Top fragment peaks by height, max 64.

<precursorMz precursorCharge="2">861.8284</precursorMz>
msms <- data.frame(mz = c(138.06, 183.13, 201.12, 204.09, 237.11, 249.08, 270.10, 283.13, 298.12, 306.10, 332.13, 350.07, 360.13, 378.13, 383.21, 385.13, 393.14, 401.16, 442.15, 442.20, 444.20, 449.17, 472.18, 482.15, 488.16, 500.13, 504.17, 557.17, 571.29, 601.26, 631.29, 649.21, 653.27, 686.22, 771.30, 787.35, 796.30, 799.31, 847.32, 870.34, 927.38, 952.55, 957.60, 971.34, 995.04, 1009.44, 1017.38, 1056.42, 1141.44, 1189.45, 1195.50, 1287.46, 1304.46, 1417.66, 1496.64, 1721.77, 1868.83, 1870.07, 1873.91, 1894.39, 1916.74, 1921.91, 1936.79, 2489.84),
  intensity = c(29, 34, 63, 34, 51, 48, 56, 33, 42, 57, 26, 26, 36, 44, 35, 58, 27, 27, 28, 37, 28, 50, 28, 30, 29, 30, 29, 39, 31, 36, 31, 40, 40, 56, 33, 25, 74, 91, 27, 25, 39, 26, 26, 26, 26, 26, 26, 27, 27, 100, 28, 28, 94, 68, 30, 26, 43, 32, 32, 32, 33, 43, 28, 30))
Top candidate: GPGDDDEIQFDDIGDD, probability 90%
PTMs: none
Formula: C70H99N17O34
Theoretical neutral mass: 1721.6540 Da
Error: -6.8 ppm
Share of listed intensity explained: 26%
Cleavages seen: 6 of 15
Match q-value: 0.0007
Peaks accounted for: 306.10 (y3), 378.13 (FDD internal), 385.13 (PGDD internal), 401.16 (y4-H2O), 442.15 (b5), 686.22 (b7), 796.30 (y7), 799.31 (b8), 927.38 (b9), 1056.42 (b10-H2O), 1189.45 (b11), 1287.46 (b12-NH3)

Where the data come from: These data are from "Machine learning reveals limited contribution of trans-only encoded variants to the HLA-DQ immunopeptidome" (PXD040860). Source species: Homo sapiens. Sample details: run type: fraction series; strain: IHW09084; material: HLA-homozygous B lymphoblastoid cells; medium: RPMI with 15% fetal bovine serum and sodium pyruvate; extract: HLA-DQ-bound peptides (SPVL3 antibody affinity eluate); fraction: RP-HPLC fraction 21. The experiment did not involve protease digestion of the sample. Which instrument? TripleTOF 5600.